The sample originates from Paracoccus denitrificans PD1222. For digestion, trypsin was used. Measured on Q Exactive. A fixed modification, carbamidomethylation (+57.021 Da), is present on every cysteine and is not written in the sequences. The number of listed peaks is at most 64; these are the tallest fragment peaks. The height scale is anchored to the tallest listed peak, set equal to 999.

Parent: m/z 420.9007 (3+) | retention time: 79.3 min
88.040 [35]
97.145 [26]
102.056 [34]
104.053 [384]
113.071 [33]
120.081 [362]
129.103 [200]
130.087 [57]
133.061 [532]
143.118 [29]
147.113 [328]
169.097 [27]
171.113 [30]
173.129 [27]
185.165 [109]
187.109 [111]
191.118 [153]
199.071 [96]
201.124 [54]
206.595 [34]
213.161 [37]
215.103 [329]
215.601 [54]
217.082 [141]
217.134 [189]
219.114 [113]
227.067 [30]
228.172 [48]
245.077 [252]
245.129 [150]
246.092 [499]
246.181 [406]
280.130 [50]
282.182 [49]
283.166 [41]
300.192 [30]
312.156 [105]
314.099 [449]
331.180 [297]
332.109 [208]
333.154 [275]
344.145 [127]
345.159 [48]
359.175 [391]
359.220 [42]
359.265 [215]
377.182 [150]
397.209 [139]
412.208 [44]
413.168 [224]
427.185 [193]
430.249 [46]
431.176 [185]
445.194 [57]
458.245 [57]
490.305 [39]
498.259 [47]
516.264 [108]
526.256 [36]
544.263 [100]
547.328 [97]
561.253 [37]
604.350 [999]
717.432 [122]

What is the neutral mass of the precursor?
1259.680 Da. Working: subtract the proton mass 1.00728 from the m/z, then multiply by 3.

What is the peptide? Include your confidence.
VDESLIGGMIVK
Probability: 99%

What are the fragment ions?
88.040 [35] D immonium
97.145 [26] ?
102.056 [34] E immonium
104.053 [384] M immonium
113.071 [33] ?
120.081 [362] ?
129.103 [200] y1-H2O
130.087 [57] y1-NH3
133.061 [532] ?
143.118 [29] ?
147.113 [328] y1
169.097 [27] ?
171.113 [30] ?
173.129 [27] ?
185.165 [109] ?
187.109 [111] a2
191.118 [153] ?
199.071 [96] ?
201.124 [54] ?
206.595 [34] ?
213.161 [37] ?
215.103 [329] b2
215.601 [54] ?
217.082 [141] ?
217.134 [189] ?
219.114 [113] ?
227.067 [30] ?
228.172 [48] y2-H2O
245.077 [252] ?
245.129 [150] ?
246.092 [499] int GGM
246.181 [406] y2
280.130 [50] ?
282.182 [49] ?
283.166 [41] ?
300.192 [30] ?
312.156 [105] ?
314.099 [449] int DES-H2O
331.180 [297] ?
332.109 [208] int DES
333.154 [275] ?
344.145 [127] b3
345.159 [48] ?
359.175 [391] int IGGM
359.220 [42] y7++
359.265 [215] y3
377.182 [150] ?
397.209 [139] ?
412.208 [44] ?
413.168 [224] b4-H2O
427.185 [193] ?
430.249 [46] ?
431.176 [185] b4
445.194 [57] int DESL
458.245 [57] ?
490.305 [39] y4
498.259 [47] ?
516.264 [108] a5
526.256 [36] b5-H2O
544.263 [100] b5
547.328 [97] y5
561.253 [37] ?
604.350 [999] y6
717.432 [122] y7

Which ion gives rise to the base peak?
At m/z 604.350: y6, corresponding to the last 6 residues (GGMIVK), charge 1+.